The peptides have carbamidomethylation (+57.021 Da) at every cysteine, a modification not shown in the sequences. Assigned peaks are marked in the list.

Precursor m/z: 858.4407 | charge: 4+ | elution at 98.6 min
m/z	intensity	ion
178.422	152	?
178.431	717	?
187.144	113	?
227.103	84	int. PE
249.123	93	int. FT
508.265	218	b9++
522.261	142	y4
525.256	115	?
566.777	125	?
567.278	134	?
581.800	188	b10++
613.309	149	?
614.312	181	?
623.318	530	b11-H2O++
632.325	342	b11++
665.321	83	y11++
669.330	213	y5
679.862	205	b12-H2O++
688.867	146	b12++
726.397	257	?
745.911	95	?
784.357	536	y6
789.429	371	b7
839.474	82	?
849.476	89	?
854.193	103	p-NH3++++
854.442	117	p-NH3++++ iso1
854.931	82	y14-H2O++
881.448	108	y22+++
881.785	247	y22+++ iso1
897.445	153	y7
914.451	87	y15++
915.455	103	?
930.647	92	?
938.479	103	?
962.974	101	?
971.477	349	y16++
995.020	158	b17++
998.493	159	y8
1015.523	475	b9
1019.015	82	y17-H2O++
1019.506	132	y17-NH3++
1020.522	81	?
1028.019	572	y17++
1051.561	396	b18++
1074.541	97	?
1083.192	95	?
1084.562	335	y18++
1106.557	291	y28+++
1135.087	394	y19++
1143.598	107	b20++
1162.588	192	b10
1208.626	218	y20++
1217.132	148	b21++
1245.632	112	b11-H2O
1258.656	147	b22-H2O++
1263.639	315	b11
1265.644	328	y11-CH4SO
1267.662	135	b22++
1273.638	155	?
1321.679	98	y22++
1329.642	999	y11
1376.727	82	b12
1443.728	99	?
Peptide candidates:
1) IPSRFSTPEFTILNTFHIPSFTIDFVEM[+15.9949]K	very high, 99%
Mods: oxidation on M28; Calculated monoisotopic mass: 3429.7319 Da; Bond coverage: 16 of 28; Protein: Apolipoprotein B-100 (APOB, P04114)

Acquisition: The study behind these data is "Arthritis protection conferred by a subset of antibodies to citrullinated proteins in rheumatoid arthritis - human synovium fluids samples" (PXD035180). Taxonomy: Homo sapiens. Enzyme used for proteolysis: trypsin. Instrument: Orbitrap Fusion Lumos (fragmentation by HCD).